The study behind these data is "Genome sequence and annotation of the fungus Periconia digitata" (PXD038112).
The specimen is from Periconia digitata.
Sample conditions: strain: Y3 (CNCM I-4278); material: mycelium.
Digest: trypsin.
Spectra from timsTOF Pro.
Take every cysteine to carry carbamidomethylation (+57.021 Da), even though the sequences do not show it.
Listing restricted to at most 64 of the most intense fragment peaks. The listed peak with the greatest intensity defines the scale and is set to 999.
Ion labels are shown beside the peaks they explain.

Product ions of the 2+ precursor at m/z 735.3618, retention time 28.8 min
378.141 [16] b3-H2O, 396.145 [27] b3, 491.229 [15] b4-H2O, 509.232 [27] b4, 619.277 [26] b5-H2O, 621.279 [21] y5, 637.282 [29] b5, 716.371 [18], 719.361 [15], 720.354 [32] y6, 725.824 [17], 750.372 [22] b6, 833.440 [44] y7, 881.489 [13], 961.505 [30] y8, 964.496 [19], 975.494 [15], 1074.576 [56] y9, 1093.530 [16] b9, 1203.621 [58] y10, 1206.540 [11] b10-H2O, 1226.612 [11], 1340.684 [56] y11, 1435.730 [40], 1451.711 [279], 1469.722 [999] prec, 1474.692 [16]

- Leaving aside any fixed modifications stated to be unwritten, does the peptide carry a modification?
  Negative.

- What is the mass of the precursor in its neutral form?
  Taking the proton mass 1.00728 off the m/z and then multiplying by 2 gives 1468.709 Da.

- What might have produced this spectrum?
  EHELQLVDEMVK
How sure: 99%

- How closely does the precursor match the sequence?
  Expected m/z 735.3689; deviation -9.6 ppm.

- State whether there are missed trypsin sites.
  Zero.

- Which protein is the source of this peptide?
  Uncharacterized protein (PDIGIT_LOCUS10217, A0A9W4UKR6), residues 201 to 212.

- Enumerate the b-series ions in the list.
  b3, b4, b5, b6 and b9.